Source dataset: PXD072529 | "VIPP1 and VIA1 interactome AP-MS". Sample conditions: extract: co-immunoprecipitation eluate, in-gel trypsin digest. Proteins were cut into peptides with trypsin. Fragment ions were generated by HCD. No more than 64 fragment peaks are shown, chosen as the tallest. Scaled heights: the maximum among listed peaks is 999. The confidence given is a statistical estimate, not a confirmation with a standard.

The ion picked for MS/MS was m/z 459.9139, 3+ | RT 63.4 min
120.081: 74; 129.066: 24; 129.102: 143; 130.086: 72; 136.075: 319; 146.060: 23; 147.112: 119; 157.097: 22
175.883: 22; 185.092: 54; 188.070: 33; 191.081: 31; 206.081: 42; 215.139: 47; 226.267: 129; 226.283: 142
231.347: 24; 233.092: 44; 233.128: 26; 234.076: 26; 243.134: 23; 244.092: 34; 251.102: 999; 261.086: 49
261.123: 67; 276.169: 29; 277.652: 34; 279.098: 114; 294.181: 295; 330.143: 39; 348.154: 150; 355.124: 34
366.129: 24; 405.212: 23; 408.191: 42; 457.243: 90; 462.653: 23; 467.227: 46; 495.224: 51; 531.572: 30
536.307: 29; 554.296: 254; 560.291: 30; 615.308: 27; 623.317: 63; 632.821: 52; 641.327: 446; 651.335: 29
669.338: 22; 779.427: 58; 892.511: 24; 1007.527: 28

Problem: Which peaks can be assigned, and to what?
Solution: 147.11: y1 +K, 294.18: y2 +F, 536.31: y4 +LE, 651.34: y5 +D, 779.43: y6 +K, 892.51: y7 +I, 1007.53: y8 +D, 632.82: y10²⁺ +EQ, 243.13: b2 +IE, 129.10: y1-H2O, 130.09: y1-NH3, 276.17: y2-H2O, 405.21: y3-H2O, 215.14: a2, 120.08: Imm-F

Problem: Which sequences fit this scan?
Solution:
1. IEQDIKDLEFK, probability 99%

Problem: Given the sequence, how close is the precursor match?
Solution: Using the theoretical m/z of 459.9135, one obtains an error of +0.8 ppm.